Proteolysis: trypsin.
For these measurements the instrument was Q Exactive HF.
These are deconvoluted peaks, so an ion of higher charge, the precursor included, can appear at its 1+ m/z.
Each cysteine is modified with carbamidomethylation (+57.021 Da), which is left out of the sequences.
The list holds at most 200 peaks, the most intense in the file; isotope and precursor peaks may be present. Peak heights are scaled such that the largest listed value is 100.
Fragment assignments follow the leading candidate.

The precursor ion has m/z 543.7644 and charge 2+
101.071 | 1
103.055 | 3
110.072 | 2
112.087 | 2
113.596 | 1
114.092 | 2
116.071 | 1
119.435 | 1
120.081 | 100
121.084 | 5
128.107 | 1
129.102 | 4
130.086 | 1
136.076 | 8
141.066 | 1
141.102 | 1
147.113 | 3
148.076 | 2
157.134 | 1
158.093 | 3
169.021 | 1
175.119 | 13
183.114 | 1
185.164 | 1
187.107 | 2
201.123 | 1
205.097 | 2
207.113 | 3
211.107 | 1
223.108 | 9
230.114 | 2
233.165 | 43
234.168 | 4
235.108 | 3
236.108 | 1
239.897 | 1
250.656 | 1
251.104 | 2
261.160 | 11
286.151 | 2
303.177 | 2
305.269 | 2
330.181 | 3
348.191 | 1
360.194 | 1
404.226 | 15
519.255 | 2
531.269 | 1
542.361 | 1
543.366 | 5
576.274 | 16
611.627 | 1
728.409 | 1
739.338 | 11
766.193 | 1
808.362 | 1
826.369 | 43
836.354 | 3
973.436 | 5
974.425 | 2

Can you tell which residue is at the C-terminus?
Arginine, symbol R.

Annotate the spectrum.
175.119: y1 +R | 303.177: y2 +Q | 404.226: y3 +T | 519.255: y4 +D | 576.274: y5 +G | 739.338: y6 +Y | 826.369: y7 +S | 973.436: y8 +F | 261.160: b2 +LF | 348.191: b3 +S | 158.093: y1-NH3 | 286.151: y2-NH3 | 808.362: y7-H2O | 330.181: b3-H2O | 233.165: a2 | 207.113: internal-FS-CO | 223.108: internal-SY-CO | 230.114: internal-TQ | 235.108: internal-FS | 251.104: internal-SY | 101.071: immonium Q | 112.087: immonium R-NH3 | 120.081: immonium F | 136.076: immonium Y | 121.084: immonium F isotope | 234.168: a2 isotope | 236.108: internal-FS isotope

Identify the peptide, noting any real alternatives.
LFSYGDTQR
Match confidence: almost certain

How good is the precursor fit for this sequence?
Calculated m/z 543.7644 implies an error of +0.1 ppm.

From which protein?
Catalase (katE1, Q0K737), residues 335 to 343.

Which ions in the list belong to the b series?
b2 and b3.

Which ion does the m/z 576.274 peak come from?
The ion observed at m/z 576.274 is y5. It represents the last 5 residues (GDTQR), charge 1+.